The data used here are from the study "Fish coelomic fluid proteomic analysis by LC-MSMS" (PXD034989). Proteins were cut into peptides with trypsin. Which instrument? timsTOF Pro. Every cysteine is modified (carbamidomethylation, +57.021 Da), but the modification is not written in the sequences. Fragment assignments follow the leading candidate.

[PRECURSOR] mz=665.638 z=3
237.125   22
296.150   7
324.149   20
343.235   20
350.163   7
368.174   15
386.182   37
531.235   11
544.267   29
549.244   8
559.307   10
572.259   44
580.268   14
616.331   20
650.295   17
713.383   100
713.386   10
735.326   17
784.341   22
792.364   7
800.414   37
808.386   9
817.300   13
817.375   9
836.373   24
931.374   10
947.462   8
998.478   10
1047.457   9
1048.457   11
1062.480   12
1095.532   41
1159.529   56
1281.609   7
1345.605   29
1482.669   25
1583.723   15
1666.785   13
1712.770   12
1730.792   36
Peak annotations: y3 = 343.235 | y5 = 559.307 | y6 = 616.331 | y7 = 713.383 | y8 = 800.414 | y9 = 947.462 | y10 = 1062.480 | y11 = 1159.529 | y11(2+) = 580.268 | y12 = 1345.605 | y13 = 1482.669 | y14 = 1583.723 | y14(2+) = 792.364 | y15 = 1730.792 | b5 = 650.295 | b6 = 836.373 | b8 = 1048.457 | y10-CH4SO = 998.478 | y11-CH4SO = 1095.532 | y12-CH4SO = 1281.609 | y15-CH4SO = 1666.785 | y15-H2O = 1712.770 | a2 = 237.125 | HW-CO internal = 296.150 | HW internal = 324.149 | FTH-H2O internal = 368.174 | FTH internal = 386.182 | YFTH internal = 549.244 | FTHW internal = 572.259
Ranked matches: {"TYFTHWPDM[Oxidation]SPGSEPVK": "near certain"}
Mods: oxidation on M9
Explained intensity: 82%
Backbone bonds with an ion: 12 of 16
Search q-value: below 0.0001
Protein: Hemoglobin, alpha embryonic 5 (LOC116044345, A0A8C9ZAN4)
Protein positions: 42-58
Residues the ladder does not order: T1-Y2, S13-E14, P15-K17